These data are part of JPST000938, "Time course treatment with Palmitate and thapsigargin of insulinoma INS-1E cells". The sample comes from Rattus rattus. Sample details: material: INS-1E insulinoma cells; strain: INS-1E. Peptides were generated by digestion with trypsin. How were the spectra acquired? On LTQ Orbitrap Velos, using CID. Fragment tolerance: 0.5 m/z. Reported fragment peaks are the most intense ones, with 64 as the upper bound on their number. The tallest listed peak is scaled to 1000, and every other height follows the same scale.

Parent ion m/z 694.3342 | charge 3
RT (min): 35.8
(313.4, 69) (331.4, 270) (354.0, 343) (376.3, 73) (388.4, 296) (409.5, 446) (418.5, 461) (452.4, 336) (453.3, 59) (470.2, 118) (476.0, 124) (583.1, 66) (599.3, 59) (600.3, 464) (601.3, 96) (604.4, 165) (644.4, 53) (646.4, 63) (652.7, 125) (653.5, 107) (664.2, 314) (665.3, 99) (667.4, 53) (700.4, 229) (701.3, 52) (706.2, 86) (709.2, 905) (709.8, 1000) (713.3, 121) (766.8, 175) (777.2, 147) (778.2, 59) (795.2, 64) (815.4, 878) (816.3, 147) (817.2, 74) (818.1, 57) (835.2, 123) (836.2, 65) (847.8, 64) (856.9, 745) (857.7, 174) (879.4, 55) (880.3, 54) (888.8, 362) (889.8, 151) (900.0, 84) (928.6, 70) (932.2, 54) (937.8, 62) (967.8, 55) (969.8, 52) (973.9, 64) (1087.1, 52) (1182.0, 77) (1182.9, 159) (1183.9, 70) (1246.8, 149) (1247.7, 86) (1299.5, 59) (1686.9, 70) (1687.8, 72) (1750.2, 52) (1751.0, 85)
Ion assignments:
| m/z | ion |
|---|---|
| 331.4 | y2 |
| 706.2 | y5 |
| 354.0 | y5^2 |
| 835.2 | y6 |
| 418.5 | y6^2 |
| 476.0 | y7^2 |
| 604.4 | y10^2 |
| 652.7 | y11^2 |
| 709.8 | y12^2 |
| 766.8 | y13^2 |
| 815.4 | y14^2 |
| 452.4 | b1 |
| 664.2 | b3 |
| 777.2 | b4 |
| 1246.8 | b9 |
| 700.4 | y12-H2O^2 |
| 646.4 | b3-H2O |
| 453.3 | b1 isotope |
| 665.3 | b3 isotope |
| 778.2 | b4 isotope |
| 836.2 | y6 isotope |
| 1247.7 | b9 isotope |
Rank 1: (itraq8)-M(ox)PDLPGAEDEPYDRR
Certainty: 99%
Elemental formula: C81[13C]7H137N24[15N]O31S
Error: -1.5 ppm
Bonds covered: 9 of 14
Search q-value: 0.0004
Order taken from the database: G6-E8, P11-D13